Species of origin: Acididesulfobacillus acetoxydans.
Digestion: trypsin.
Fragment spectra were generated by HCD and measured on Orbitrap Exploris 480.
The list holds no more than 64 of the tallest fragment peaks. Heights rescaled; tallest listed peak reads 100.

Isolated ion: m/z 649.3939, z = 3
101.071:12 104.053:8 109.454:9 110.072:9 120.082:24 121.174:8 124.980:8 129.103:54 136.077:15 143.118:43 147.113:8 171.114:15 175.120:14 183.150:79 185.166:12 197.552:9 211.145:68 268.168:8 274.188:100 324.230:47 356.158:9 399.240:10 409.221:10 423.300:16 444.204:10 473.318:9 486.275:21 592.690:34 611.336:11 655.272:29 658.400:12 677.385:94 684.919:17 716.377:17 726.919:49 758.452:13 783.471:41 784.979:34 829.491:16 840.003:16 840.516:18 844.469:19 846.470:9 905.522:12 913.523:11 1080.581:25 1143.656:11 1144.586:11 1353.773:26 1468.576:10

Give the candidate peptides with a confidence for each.
GIPLIVPIGLEKMVPDVR (very strong, 99%)

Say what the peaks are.
104.053  immonium M
143.118  a2
171.114  b2
175.120  y1
183.150  int(IP-CO)
211.145  int(IP)
268.168  b3
274.188  y2
324.230  int(IPL)
423.300  int(PLIV)
486.275  y4
592.690  y16^3+
677.385  y12^2+
716.377  y6
726.919  y13^2+
783.471  y14^2+
840.003  y15^2+
844.469  y7
1353.773  y12
Probable co-eluting peptide: SPDPSGNPYLSLAVQLKAGLDGIKR/4 at m/z 649.86, with y4 473.318, b7 655.272, y7 758.452, y8 829.491